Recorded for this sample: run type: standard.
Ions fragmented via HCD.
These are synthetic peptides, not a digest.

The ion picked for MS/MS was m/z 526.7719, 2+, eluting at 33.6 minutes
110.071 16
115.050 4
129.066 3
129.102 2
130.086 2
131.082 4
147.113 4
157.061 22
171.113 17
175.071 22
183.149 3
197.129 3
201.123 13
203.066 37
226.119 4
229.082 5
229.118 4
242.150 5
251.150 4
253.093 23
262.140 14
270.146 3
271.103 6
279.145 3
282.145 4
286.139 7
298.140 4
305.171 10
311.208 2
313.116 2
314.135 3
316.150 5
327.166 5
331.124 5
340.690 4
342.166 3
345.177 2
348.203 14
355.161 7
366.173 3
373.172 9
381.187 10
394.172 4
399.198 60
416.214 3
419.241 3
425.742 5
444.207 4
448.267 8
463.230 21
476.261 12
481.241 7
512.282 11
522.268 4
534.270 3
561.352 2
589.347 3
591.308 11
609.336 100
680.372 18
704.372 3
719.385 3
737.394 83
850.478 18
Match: SDLGAPLHDK
P(correct): 0.99
Formula: C45H73N13O16; Calculated mass: 1051.5298 Da; Error: -0.5 ppm; Intensity explained: 80%; Bonds covered: 8 of 9; Observed mass: 1051.529 Da; Order not fixed by the main ion series: S1-D2
Identified fragments: 110.07 -> Imm-H, 129.07 -> GA internal, 129.10 -> y1-H2O, 130.09 -> y1-NH3, 147.11 -> y1, 171.11 -> LG internal, 175.07 -> a2, 201.12 -> DL-CO internal, 203.07 -> b2, 226.12 -> GAP internal, 229.12 -> DL internal, 242.15 -> LGA internal, 251.15 -> LH internal, 253.09 -> HD internal, 262.14 -> y2, 286.14 -> DLG internal, 298.14 -> b3-H2O, 305.17 -> y5(2+), 316.15 -> b3, 340.69 -> y6(2+), 345.18 -> a4, 348.20 -> PLH internal, 355.16 -> b4-H2O, 373.17 -> b4, 381.19 -> y3-H2O, 399.20 -> y3, 416.21 -> a5, 419.24 -> APLH internal, 425.74 -> y8(2+), 444.21 -> b5, 463.23 -> PLHD internal, 512.28 -> y4, 609.34 -> y5, 680.37 -> y6, 719.39 -> y7-H2O, 737.39 -> y7, 850.48 -> y8